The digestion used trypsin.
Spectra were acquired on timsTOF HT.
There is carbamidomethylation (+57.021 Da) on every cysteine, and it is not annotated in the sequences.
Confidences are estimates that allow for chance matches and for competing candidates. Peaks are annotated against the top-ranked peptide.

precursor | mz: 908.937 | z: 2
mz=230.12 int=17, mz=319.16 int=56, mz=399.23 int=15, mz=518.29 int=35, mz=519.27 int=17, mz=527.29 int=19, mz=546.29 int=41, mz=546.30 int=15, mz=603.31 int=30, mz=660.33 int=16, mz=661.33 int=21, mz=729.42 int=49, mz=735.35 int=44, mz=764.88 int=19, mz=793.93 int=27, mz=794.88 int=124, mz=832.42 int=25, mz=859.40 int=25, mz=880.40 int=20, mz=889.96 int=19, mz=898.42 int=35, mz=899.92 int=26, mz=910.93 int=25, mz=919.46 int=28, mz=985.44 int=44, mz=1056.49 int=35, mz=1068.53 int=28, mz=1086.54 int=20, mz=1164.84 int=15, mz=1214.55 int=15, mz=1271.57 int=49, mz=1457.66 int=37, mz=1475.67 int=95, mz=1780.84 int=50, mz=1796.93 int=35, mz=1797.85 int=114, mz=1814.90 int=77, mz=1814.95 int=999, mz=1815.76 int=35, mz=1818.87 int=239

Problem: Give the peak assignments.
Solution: 319.16: y3, 399.23: b4, 518.29: a5, 546.29: b5, 603.31: b6, 660.33: b7, 735.35: y7, 794.88: y16²⁺, 832.42: b9, 880.40: y8-H2O, 898.42: y8, 899.92: p-H2O²⁺, 919.46: b10, 985.44: y9, 1056.49: y10, 1214.55: y12, 1271.57: y13, 1457.66: y15-H2O, 1475.67: y15

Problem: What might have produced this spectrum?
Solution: EVIGFGGTASYDSTLN[Deamidated]GK
Estimated probability: 0.95

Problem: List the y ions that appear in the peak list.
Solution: y3, y7, y8, y9, y10, y12, y13, y15 and y16.

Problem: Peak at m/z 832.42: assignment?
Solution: The signal at m/z 832.42 is annotated b9: the first 9 residues (EVIGFGGTA), charge 1+.

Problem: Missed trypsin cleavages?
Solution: Zero missed sites.